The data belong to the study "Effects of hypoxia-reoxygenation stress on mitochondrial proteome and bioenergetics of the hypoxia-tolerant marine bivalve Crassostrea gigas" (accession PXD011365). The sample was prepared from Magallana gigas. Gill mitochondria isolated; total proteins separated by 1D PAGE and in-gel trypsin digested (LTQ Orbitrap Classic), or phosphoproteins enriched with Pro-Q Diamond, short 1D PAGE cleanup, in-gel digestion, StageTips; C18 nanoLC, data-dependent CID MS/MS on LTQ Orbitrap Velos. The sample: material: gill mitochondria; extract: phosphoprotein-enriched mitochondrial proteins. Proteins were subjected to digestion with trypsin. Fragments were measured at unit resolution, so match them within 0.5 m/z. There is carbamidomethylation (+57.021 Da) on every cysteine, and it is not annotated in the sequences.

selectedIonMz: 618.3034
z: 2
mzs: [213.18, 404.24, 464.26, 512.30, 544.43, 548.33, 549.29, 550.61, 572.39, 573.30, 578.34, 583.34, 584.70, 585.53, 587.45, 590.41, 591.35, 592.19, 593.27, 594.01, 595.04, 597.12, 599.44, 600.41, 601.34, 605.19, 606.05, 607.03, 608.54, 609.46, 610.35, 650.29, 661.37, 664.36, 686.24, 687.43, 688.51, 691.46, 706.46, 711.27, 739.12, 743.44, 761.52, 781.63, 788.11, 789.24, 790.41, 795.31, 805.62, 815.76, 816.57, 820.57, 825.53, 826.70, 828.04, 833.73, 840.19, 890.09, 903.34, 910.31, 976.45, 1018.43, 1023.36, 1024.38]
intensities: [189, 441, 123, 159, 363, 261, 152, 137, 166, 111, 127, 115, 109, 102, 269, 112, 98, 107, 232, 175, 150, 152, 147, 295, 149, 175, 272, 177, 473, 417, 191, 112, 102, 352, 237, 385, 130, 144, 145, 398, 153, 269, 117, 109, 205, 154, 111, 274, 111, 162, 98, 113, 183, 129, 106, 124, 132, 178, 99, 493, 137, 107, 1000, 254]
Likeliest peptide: VLLDMAEMDAK
Certainty: 99%
Lower-ranked matches: -
Modified residues: none | Formula: C52H90N12O18S2 | Mass error: -1.2 ppm | Bond coverage: 8 of 10 | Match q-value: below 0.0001 | Measured neutral mass: 1234.592 Da | Residues whose order the peaks leave open: V1-L2, A10-K11
Matched peaks:
464.26,y4
593.27,y5
664.36,y6
795.31,y7
910.31,y8
1023.36,y9
512.30,y9++
213.18,b2
572.39,b5
903.34,b8
1018.43,b9
1024.38,y9 isotope